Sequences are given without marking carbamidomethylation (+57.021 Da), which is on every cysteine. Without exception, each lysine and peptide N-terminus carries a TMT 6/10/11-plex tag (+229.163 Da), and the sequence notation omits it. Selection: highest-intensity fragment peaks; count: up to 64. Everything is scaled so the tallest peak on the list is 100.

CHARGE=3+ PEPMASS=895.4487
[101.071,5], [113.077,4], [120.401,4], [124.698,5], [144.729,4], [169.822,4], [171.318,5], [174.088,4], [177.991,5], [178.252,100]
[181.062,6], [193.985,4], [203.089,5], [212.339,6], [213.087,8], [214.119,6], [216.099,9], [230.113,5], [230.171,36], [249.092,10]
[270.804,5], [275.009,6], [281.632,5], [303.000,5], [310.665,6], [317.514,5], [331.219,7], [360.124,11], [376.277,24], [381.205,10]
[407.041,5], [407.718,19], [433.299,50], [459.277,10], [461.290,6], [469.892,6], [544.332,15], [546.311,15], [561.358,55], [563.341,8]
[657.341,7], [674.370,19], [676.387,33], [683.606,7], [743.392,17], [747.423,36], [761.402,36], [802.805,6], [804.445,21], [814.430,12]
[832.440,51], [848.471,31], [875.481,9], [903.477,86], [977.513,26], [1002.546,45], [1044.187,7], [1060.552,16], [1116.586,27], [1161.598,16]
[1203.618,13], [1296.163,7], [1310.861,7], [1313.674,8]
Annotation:
ion	m/z
b7	903.477
y3	561.358
b6	832.440
y2	433.299
b8	1002.546
whole tag	230.171
y5	747.423
b5	761.402
y4	676.387
y6	848.471
b9	1116.586
y7	977.513
y1	376.277
a6	804.445
b4	674.370
b5-H2O	743.392
y9-CH4SO	1161.598
y8-CH4SO	1060.552
y3-NH3	544.332
b3	546.311
b10	1203.618
b6-H2O	814.430
b2	459.277
internal-TM[Oxidation]	249.092
a7	875.481
internal-QS	216.099
b11-H2O	1313.674
b4-NH3	657.341
b1	331.219
internal-VN	214.119
internal-QT	230.113
immonium Q	101.071
Putative IDs:
- TQSQSAAVNSQQTM[Oxidation]ETADQGK 0.99
Mods: oxidation on M14 | Intensity explained: 72% | Bonds covered: 17 of 20 | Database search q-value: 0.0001 | Protein match: Methyl-accepting chemotaxis sensory transducer (Dhaf_4430, B8FVN3) | Residues: 278-298 | Protein's organism: Desulfitobacterium hafniense

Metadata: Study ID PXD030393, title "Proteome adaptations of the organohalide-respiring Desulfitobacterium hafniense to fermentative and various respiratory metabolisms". Origin (species): Desulfitobacterium hafniense DCB-2. Conditions of this sample: strain: DCB-2; material: cells; extract: OFF-Gel peptide fraction; fraction: 01. The peptides result from digestion with trypsin. Mass spectrometer: Orbitrap Fusion Lumos. Fragmentation method: HCD.